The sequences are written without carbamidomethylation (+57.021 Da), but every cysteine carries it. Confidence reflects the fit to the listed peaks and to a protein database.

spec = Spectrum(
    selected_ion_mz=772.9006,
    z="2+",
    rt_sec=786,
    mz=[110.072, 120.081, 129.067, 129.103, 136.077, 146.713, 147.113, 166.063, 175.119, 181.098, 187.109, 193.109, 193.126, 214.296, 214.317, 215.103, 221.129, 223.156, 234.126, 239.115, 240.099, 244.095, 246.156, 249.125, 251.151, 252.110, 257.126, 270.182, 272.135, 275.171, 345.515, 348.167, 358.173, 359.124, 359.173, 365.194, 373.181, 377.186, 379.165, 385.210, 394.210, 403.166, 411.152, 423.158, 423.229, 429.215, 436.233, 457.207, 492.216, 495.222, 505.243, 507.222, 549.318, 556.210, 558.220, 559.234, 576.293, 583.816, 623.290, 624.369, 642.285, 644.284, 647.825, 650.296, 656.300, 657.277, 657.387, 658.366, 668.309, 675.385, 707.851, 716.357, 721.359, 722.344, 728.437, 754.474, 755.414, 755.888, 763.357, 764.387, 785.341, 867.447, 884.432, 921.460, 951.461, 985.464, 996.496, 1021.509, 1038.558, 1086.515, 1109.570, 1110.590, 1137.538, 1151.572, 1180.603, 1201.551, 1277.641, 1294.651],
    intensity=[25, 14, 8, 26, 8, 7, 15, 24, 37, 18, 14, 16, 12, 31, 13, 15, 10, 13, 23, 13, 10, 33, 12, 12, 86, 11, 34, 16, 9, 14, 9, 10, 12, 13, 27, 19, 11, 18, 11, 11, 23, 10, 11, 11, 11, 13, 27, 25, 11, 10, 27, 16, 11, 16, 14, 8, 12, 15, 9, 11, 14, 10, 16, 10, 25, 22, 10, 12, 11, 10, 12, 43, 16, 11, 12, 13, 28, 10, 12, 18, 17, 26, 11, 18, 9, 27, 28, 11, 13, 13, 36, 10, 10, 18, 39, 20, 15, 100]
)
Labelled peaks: 110.072 Imm-H, 175.119 y(1), 223.156 a(2), 246.156 y(2), 251.151 b(2), 348.167 b(3)-NH3, 365.194 b(3), 436.233 b(4), 549.318 b(5), 624.369 y(5), 647.825 y(11)++, 707.851 y(12)-NH3++, 716.357 y(12)++, 764.387 prec-NH3++, 867.447 y(7), 921.460 b(8), 996.496 y(8), 1109.570 y(9), 1180.603 y(10), 1277.641 y(11)-NH3, 1294.651 y(11)
Likeliest peptide: LHNALENEHQLAR
Match confidence: almost certain
PTMs: none | Mass error: +0.7 ppm | Backbone bonds with an ion: 9 of 12 | From protein: H/ACA ribonucleoprotein complex subunit DKC1 (dkc1, F1Q749) | Location: 154-166 | Species: Danio rerio | Neutral mass: 1543.787 Da | Order not shown by the fragments: N7-E8, H9-L11

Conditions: The sample was taken from Danio rerio. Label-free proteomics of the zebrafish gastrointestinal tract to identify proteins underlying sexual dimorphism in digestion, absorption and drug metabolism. Sample conditions: material: gastrointestinal tract. The protease used was trypsin. Note that the data were acquired on Q Exactive HF with HCD fragmentation.